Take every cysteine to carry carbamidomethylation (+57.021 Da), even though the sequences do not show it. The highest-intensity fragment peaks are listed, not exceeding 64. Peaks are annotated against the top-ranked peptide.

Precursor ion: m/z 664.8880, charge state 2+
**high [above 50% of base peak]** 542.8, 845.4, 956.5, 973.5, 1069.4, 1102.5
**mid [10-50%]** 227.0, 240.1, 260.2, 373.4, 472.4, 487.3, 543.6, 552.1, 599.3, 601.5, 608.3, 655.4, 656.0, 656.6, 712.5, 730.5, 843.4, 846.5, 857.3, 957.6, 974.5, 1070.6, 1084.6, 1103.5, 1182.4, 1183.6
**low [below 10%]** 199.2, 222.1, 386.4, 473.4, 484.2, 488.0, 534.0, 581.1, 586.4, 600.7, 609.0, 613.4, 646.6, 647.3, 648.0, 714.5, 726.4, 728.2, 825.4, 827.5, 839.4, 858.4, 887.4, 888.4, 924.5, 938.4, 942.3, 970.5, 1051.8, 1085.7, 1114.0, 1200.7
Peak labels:
260.2  y2
373.4  y3
472.4  y4
601.5  y5
730.5  y6
845.4  y7
973.5  y8
487.3  y8²⁺
1102.5  y9
552.1  y9²⁺
608.3  y10²⁺
227.0  b2
484.2  b4
599.3  b5
728.2  b6
857.3  b7
956.5  b8
1069.4  b9
1182.4  b10
712.5  y6-H2O
1084.6  y9-H2O
839.4  b7-H2O
938.4  b8-H2O
199.2  a2
656.0  p-H2O²⁺
473.4  y4 13C
846.5  y7 13C
858.4  b7 13C
957.6  b8 13C
974.5  y8 13C
1070.6  b9 13C
1103.5  y9 13C
1183.6  b10 13C
Proposed peptides:
1. LIEKDEEVLLK: 99%
Calculated mass: 1327.7599 Da
Bonds covered: 10 of 10
Observed mass: 1327.761 Da

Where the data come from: Species listed for the study: Acetobacterium wieringae and Anaerotignum neopropionicum DSM 3847. The study asks how a synthetic co-culture of the carboxydotrophic acetogen Acetobacterium wieringae strain JM and the propionigenic Anaerotignum neopropionicum converts carbon monoxide into propionate. Co-cultures grown on CO with acetate were sampled for proteomics at the acetogenic phase (day 4) and at later propionigenic phases (days 11 and 15); gel lanes were cut into slices and measured separately. The sample: strain: Acetobacterium wieringae strain JM + Anaerotignum neopropionicum DSM 3847; material: cell pellet; treatment: carbon monoxide with 20 mM acetate; medium: basal medium with 1 mM formate, 0.1 g/L yeast extract, 20 mM acetate, CO/N2/CO2 (50:30:20) headspace; time: day 4; extract: SDS lysate, in-gel trypsin digest; fraction: gel slice 1. The enzyme used for digestion was trypsin. Mass spectrometer: LTQ Orbitrap. Fragmentation method: CID. Expect fragment mass errors of up to 0.5 m/z.